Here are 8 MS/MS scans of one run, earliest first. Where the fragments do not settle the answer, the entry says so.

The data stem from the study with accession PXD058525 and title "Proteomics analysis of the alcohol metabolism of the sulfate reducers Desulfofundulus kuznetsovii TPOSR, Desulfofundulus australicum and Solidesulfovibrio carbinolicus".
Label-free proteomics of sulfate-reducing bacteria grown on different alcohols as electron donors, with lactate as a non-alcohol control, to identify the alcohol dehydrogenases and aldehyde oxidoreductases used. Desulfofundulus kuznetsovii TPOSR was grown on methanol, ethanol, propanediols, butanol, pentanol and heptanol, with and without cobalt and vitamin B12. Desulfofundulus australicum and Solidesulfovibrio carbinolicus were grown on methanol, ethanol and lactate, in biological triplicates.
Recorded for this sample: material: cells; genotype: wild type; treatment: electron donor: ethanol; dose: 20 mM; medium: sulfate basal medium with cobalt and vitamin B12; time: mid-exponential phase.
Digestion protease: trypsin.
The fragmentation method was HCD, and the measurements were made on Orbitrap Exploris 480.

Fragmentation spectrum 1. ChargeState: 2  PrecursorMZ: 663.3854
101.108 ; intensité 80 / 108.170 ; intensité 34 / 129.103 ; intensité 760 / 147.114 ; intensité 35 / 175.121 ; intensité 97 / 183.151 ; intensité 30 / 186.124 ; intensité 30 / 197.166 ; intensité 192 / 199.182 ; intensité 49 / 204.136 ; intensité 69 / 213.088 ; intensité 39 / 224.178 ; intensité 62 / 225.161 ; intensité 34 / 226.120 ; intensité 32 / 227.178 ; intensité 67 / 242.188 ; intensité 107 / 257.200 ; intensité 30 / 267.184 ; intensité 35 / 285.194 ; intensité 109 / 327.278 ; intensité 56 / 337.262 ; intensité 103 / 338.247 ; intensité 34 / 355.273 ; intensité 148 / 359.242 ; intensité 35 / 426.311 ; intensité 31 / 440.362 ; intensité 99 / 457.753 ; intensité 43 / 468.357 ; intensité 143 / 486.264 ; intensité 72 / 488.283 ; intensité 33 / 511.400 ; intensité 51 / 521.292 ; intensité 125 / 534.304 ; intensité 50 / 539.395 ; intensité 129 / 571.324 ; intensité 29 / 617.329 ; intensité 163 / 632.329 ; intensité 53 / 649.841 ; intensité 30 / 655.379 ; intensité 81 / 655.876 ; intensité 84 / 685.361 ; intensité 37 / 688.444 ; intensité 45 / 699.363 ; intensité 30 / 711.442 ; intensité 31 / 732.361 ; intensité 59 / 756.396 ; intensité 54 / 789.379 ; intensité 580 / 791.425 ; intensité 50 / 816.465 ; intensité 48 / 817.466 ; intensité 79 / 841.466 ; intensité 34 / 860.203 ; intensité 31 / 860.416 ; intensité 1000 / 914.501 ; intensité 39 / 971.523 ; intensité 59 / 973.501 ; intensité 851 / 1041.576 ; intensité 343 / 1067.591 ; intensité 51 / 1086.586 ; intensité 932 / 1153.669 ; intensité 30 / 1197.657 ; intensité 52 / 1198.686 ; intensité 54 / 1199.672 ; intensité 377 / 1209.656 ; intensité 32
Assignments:
* 101.11 = a1
* 175.12 = y1
* 186.12 = b2
* 257.20 = a3
* 267.18 = b3-18
* 285.19 = b3
* 486.26 = y4-17
* 521.29 = y9^2+
* 816.47 = y7
* 1041.58 = y9
* 1197.66 = y11
Putative peptide: KGVPQALENLTR (90%)
Matched intensity: 12%; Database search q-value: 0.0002; Measured neutral mass: 1324.756 Da; Order not shown by the fragments: P4-Q5, A6-T11

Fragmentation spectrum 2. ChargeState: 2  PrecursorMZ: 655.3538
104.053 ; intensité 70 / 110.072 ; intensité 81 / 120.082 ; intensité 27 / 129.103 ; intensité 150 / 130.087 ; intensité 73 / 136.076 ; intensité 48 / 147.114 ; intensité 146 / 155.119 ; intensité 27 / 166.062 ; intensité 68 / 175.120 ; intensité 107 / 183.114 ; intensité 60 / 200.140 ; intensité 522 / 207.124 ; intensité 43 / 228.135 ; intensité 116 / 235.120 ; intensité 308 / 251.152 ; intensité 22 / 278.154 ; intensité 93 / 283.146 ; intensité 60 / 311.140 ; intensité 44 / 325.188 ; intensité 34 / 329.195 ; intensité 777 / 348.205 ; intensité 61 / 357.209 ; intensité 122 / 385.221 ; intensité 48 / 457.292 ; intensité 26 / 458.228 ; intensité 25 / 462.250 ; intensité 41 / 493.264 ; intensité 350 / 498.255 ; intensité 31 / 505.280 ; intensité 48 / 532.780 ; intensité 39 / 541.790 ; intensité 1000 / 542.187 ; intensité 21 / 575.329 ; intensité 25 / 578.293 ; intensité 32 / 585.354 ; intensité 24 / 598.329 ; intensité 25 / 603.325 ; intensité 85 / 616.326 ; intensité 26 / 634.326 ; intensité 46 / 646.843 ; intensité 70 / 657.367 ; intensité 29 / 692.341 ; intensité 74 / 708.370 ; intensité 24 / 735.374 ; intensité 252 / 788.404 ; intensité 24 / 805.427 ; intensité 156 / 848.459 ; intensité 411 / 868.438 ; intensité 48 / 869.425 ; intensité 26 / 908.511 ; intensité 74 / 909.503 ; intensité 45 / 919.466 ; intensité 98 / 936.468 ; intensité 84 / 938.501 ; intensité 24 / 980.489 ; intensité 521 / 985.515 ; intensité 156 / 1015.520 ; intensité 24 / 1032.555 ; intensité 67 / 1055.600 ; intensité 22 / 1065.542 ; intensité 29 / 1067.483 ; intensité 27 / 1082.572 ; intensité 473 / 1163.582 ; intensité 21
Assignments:
* 104.05 = immonium M
* 110.07 = immonium H
* 129.10 = y1-18
* 130.09 = y1-17
* 147.11 = y1
* 200.14 = a2
* 207.12 = int. PH-28
* 228.14 = b2
* 235.12 = int. PH
* 251.15 = int. HI
* 278.15 = y2
* 325.19 = b3
* 348.21 = int. LPH
* 458.23 = int. ITEN
* 462.25 = b4
* 493.26 = y8^2+
* 505.28 = y4
* 532.78 = y9-18^2+
* 541.79 = y9^2+
* 575.33 = b5
* 578.29 = int. PHITE
* 598.33 = y10^2+
* 634.33 = y5
* 646.84 = p-17^2+
* 692.34 = int. PHITEN
* 735.37 = y6
* 788.40 = b7-17
* 805.43 = b7
* 848.46 = y7
* 919.47 = b8
* 985.52 = y8
* 1015.52 = b9-17
* 1032.56 = b9
* 1065.54 = y9-17
* 1082.57 = y9
* 1163.58 = b10
Putative peptide: NLPHITENLMK (99%)
Matched intensity: 67%; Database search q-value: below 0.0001; Measured neutral mass: 1308.693 Da; Order not shown by the fragments: none

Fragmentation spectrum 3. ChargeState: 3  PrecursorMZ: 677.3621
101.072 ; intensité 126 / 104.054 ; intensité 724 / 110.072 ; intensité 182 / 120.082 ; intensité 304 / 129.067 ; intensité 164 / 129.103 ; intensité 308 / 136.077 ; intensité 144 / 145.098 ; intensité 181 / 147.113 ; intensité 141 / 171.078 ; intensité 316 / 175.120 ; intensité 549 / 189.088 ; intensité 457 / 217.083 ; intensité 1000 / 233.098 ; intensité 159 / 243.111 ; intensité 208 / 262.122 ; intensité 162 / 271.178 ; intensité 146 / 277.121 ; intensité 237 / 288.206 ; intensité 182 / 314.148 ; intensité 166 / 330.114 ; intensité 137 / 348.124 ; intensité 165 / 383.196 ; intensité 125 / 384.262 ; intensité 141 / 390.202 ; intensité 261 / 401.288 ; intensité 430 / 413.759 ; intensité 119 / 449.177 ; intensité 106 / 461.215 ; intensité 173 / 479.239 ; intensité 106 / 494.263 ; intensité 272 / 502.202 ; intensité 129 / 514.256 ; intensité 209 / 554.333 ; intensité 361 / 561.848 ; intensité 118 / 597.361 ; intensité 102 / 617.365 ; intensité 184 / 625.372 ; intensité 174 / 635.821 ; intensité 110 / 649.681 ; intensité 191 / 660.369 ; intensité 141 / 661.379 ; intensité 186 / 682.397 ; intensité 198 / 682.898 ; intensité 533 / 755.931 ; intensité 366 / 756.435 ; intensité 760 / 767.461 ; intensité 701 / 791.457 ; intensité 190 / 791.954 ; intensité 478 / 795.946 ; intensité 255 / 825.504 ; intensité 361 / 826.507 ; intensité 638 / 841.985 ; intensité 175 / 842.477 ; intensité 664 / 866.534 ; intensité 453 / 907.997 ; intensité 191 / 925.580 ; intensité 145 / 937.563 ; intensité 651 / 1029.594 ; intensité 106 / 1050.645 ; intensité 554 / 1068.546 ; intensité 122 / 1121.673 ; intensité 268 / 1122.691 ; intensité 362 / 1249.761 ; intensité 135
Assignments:
* 101.07 = immonium Q
* 104.05 = immonium M
* 120.08 = immonium F
* 129.10 = y1-18
* 147.11 = y1
* 189.09 = a2
* 217.08 = b2
* 233.10 = int. MT
* 243.11 = int. NQ
* 262.12 = int. FN
* 314.15 = int. NQA
* 330.11 = b3-18
* 348.12 = b3
* 449.18 = b4
* 461.22 = int. AFNQ
* 502.20 = b5-18
* 554.33 = y5
* 625.37 = y12^2+
* 682.40 = y13^2+
* 755.93 = y14^2+
* 767.46 = y7
* 791.46 = y15^2+
* 841.99 = y16^2+
* 866.53 = y8
* 937.56 = y9
* 1050.65 = y10
* 1121.67 = y11
* 1249.76 = y12
Putative peptide: TDMTAFNQALAVGRPPNVK (99%)
Matched intensity: 48%; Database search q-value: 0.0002; Measured neutral mass: 2029.064 Da; Order not shown by the fragments: T1-D2, G13-R14, P15-V18

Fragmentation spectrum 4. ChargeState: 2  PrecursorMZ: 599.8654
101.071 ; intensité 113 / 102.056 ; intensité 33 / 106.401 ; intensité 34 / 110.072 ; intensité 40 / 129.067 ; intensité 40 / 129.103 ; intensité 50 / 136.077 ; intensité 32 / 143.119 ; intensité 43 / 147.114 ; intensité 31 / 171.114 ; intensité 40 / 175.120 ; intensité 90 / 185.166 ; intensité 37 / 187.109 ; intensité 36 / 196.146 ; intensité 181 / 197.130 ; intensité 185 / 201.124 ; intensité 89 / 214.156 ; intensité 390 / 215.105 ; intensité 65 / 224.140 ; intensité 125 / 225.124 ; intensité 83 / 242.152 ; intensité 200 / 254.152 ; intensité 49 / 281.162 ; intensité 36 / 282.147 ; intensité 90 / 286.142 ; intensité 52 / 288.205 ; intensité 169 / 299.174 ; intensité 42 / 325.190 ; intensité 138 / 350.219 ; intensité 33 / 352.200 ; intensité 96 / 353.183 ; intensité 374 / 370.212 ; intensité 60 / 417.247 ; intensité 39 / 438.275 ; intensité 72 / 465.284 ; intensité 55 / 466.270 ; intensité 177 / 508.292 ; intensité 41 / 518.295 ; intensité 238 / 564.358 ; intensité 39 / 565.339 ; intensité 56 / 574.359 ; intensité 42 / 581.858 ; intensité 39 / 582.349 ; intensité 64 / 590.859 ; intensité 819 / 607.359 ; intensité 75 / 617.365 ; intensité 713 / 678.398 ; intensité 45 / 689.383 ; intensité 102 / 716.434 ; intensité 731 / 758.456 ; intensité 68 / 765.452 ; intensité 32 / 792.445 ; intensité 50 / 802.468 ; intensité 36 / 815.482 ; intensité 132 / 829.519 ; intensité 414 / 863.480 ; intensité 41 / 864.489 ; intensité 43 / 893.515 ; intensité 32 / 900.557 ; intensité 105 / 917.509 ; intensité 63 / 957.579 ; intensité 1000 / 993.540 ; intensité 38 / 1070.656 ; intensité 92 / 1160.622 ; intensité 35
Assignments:
* 101.07 = a1
* 102.06 = immonium E
* 129.07 = int. GA
* 143.12 = int. LG-28
* 171.11 = int. LG
* 175.12 = y1
* 201.12 = int. VT
* 214.16 = a2
* 224.14 = b2-18
* 225.12 = b2-17
* 242.15 = b2
* 281.16 = b3-18
* 282.15 = b3-17
* 288.21 = y2
* 299.17 = b3
* 352.20 = b4-18
* 353.18 = b4-17
* 370.21 = b4
* 417.25 = y3
* 465.28 = b5-18
* 466.27 = b5-17
* 518.30 = y4
* 564.36 = b6-18
* 565.34 = b6-17
* 590.86 = p-18^2+
* 617.37 = y5
* 716.43 = y6
* 765.45 = b8-17
* 829.52 = y7
* 893.52 = b9-18
* 900.56 = y8
* 957.58 = y9
* 1070.66 = y10
Putative peptide: QLGALVVTELR (99%)
Matched intensity: 77%; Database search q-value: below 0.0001; Measured neutral mass: 1197.716 Da; Order not shown by the fragments: none
Apparently also in the isolation window: VLHSAVANAEQISGVDIDNLTVK (4+), giving y1 147.11, b3 350.22, b5 508.29, y5 574.36, b6 607.36, b7 678.40, y6 689.38, b8 792.45, y7 802.47, b9 863.48, y11 1160.62

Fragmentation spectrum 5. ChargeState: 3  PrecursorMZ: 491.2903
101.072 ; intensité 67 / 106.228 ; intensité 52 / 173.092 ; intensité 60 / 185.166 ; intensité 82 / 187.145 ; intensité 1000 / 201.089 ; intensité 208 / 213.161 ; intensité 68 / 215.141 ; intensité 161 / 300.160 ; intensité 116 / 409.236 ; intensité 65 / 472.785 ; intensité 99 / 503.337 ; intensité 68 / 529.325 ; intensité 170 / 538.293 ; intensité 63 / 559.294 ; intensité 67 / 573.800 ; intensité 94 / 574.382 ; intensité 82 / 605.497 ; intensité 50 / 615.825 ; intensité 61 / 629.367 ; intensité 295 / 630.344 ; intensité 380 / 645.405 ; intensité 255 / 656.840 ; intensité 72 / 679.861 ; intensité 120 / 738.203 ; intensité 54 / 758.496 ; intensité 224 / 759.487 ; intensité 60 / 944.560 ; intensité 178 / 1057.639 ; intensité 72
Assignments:
* 173.09 = int. AE-28
* 187.15 = a2
* 201.09 = int. AE
* 215.14 = b2
* 300.16 = int. ELG
* 472.79 = y9^2+
* 503.34 = y4
* 529.33 = y10^2+
* 629.37 = y12^2+
* 645.41 = y6
* 758.50 = y7
* 944.56 = y9
* 1057.64 = y10
Putative peptide: TIAELGEIAASLRK (90%)
Matched intensity: 67%; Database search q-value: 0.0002; Measured neutral mass: 1470.849 Da; Order not shown by the fragments: T1-I2, A3-E4, G6-E7, S11-K14

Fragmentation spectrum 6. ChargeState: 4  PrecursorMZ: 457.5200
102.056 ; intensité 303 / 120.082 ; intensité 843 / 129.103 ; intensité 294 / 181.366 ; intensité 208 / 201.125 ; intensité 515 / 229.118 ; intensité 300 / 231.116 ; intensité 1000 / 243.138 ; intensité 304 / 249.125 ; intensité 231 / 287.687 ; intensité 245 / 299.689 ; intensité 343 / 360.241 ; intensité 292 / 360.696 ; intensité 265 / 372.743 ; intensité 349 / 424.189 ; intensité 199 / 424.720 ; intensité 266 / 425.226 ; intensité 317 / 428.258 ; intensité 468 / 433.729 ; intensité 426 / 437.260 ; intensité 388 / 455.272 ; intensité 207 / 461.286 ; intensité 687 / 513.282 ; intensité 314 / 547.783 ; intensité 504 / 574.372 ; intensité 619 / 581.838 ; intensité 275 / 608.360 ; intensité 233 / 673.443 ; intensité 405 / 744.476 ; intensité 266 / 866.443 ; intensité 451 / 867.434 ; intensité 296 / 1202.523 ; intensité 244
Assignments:
* 102.06 = immonium E
* 287.69 = y5^2+
* 360.24 = y3
* 372.74 = y7^2+
* 428.26 = y8-18^2+
* 437.26 = y8^2+
* 461.29 = y4
* 513.28 = b5
* 574.37 = y5
* 608.36 = b6-18
* 673.44 = y6
* 744.48 = y7
Putative peptide: ALRGDLNTLEAVLTGKR (90%)
Matched intensity: 38%; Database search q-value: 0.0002; Measured neutral mass: 1826.051 Da; Order not shown by the fragments: A1-D5, L6-L9, G15-R17

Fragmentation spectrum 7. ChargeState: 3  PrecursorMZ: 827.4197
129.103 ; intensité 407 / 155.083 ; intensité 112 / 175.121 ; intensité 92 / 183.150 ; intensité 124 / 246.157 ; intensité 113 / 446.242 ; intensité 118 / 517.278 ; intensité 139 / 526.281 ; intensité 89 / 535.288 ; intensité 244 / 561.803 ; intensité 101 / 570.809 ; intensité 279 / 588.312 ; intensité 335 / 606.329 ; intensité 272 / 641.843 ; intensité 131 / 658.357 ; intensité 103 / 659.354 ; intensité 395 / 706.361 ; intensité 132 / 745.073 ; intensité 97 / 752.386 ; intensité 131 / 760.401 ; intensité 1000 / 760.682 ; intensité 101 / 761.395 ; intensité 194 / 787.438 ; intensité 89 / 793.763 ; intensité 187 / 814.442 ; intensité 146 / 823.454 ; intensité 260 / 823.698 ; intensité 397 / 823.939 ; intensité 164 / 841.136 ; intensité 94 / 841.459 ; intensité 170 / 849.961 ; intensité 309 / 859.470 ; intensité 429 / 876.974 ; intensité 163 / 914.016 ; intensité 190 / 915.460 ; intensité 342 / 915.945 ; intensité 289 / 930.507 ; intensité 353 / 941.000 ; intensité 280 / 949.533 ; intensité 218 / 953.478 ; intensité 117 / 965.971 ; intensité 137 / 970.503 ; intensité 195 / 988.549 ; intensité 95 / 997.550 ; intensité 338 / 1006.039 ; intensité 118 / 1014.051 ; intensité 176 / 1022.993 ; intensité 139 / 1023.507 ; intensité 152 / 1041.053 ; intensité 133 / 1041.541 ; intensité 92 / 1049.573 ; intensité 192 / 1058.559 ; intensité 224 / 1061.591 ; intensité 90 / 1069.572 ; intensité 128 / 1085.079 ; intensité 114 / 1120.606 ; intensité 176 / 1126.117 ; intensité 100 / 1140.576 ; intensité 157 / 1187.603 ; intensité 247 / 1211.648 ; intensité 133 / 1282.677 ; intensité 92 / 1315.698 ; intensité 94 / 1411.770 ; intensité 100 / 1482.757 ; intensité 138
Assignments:
* 155.08 = b2
* 175.12 = y1
* 570.81 = y10-18^2+
* 606.33 = y11-18^2+
* 787.44 = y7
* 915.46 = y16^2+
* 965.97 = y17^2+
* 1022.99 = y18^2+
* 1023.51 = b20-18^2+
* 1211.65 = y11-18
Putative peptide: GPAPLNTPADMWAELENAKGEIR (90%)
Matched intensity: 14%; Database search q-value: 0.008; Measured neutral mass: 2479.237 Da; Order not shown by the fragments: G1-P2, A3-L5, P8-E16, N17-I22

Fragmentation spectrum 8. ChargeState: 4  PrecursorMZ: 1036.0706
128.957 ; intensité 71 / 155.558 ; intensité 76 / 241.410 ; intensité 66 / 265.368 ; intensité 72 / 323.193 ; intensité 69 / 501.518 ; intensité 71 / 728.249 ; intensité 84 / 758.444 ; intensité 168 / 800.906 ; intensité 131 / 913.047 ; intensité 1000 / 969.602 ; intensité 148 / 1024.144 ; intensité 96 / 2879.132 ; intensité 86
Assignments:
* 758.44 = y14^2+
* 800.91 = b14^2+
* 913.05 = y17^2+
Putative peptide: VVEAFIESANKPEWMIMEVIPVIPPELRPLVPLDGGR (60%); or none of these (40%)
Measured neutral mass: 4140.253 Da